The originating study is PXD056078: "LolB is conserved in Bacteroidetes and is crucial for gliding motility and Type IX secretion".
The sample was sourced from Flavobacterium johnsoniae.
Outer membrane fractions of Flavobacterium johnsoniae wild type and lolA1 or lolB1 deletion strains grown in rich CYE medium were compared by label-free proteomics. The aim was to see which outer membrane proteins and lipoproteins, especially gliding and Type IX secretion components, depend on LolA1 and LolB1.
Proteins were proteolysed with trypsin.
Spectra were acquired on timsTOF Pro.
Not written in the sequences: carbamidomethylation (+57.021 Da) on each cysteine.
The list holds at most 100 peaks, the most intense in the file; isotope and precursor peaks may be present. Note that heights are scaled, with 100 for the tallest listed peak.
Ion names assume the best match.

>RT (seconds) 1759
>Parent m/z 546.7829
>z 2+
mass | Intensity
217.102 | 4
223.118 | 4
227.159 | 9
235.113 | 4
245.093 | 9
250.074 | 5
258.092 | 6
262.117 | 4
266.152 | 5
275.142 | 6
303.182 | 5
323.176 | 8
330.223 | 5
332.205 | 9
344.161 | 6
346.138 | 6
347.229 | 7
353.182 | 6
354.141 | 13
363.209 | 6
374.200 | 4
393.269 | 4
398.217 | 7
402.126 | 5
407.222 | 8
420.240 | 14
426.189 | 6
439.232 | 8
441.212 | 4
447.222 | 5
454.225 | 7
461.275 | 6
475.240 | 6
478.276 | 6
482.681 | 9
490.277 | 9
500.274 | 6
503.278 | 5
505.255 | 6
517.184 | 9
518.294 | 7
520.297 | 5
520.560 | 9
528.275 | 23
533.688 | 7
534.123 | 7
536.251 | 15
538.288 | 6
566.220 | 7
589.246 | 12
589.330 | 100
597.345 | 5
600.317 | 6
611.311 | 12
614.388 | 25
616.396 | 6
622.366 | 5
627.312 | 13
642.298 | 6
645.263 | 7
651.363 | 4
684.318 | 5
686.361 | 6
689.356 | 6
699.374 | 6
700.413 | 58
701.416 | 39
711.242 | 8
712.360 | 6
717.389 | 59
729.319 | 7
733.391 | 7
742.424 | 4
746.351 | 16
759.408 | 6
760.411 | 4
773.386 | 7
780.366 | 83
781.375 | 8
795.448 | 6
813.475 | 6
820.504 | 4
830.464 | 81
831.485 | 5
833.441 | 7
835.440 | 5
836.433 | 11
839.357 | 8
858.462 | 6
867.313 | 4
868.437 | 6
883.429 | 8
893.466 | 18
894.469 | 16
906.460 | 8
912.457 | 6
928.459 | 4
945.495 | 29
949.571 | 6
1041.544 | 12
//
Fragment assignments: 589.330 y6, 830.464 y8, 717.389 y7, 945.495 y9, 746.351 b7, 245.093 b2-H2O, 407.222 y8-NH3²⁺, 518.294 y5, 347.229 y3, 729.319 b7-NH3, 699.374 y7-H2O, 500.274 y5-H2O, 461.275 y4, 928.459 b9-H2O
Interpretation: FDIQAGNLSK (confidence 90%)
Chemical formula: C48H77N13O16
Precursor mass error: -9.0 ppm
Protein match: Beta-glucosidase (SAMN05444388_11731, A0A1M5VF66)
Protein's organism: Flavobacterium johnsoniae